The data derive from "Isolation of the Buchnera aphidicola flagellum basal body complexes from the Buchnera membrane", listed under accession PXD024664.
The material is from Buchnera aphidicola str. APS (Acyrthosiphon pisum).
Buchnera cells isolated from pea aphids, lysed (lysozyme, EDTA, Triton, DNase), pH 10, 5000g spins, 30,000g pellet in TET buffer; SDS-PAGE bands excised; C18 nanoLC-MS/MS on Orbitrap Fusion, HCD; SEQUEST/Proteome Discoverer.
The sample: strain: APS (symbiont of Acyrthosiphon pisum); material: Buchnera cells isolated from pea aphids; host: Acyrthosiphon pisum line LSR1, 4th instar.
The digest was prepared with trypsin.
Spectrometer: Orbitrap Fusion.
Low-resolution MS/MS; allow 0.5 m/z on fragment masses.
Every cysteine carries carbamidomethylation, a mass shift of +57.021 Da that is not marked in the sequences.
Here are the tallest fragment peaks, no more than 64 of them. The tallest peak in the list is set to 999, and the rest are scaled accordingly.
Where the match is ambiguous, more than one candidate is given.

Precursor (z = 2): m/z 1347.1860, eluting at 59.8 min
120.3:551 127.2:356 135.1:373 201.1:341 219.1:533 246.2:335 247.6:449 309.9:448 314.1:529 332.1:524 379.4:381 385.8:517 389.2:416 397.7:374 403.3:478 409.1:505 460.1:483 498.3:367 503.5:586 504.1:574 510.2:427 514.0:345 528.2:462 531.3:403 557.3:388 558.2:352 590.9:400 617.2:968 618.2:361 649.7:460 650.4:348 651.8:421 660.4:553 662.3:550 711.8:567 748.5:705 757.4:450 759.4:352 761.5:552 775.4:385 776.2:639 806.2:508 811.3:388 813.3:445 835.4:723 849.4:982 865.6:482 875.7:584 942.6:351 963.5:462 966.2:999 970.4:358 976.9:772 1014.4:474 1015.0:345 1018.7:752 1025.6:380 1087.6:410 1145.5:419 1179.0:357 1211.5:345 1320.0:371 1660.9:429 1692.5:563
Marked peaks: 389.2: y3+ +LEK; 1692.5: y16+; 219.1: b2+ +AM[Oxidation]; 332.1: b3+ +L; 460.1: b4+ +Q; 775.4: b7+ +DIS; 201.1: b2-H2O+; 314.1: b3-H2O+; 557.3: b5-H2O+
Hits: {"AM[Oxidation]LQDISILTGGSVISEELAMELEK": "probable"}
Mods: oxidation on M2
Molecular formula: C115H197N27O42S2
Precursor mass error: +0.9 ppm
Matched intensity: 13%
Bonds covered: 6 of 24
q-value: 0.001
From protein: Chaperonin GroEL (groEL, P25750)
Position in protein: 287-311
Order taken from the database: A1-M2, D5-S7, T10-E22, L23-K25